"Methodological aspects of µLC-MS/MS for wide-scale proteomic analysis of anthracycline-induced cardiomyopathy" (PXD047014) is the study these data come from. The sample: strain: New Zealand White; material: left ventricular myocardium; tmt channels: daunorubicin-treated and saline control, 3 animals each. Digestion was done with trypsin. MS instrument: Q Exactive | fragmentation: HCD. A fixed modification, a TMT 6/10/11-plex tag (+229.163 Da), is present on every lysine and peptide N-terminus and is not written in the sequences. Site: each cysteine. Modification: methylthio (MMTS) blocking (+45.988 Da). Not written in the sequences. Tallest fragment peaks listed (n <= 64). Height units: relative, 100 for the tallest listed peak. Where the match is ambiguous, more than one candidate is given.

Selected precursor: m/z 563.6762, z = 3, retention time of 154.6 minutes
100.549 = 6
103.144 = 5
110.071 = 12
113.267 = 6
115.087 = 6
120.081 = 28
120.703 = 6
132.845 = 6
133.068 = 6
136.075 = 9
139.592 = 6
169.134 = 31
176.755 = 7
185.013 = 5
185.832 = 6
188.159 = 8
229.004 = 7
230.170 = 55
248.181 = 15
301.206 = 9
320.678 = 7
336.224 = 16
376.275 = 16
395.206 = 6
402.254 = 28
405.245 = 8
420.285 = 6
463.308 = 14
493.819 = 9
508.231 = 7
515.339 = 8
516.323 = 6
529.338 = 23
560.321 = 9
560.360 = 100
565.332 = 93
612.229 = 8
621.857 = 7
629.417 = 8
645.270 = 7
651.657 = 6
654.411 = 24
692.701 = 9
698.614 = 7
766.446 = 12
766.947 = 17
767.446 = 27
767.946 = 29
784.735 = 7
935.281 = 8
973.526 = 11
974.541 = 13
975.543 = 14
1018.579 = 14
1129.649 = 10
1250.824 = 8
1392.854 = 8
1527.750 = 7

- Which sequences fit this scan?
  ATIRPVFDPSK - secure, 99%

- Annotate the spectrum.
  immonium F 120.081, tag ion 230.170, b_1+ 301.206, b_4++ 336.224, y_1+ 376.275, b_2+ 402.254, y_2+ 463.308, b_3+ 515.339, y_3+ 560.360, b_8++ 565.332, b_4-NH3+ 654.411, y_7+ 1018.579, b_8+ 1129.649

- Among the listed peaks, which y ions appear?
  y1, y2, y3 and y7.

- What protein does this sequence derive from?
  Filamin C (FLNC, A0A5F9DNN5), residues 1050 to 1060.

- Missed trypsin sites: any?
  No, none.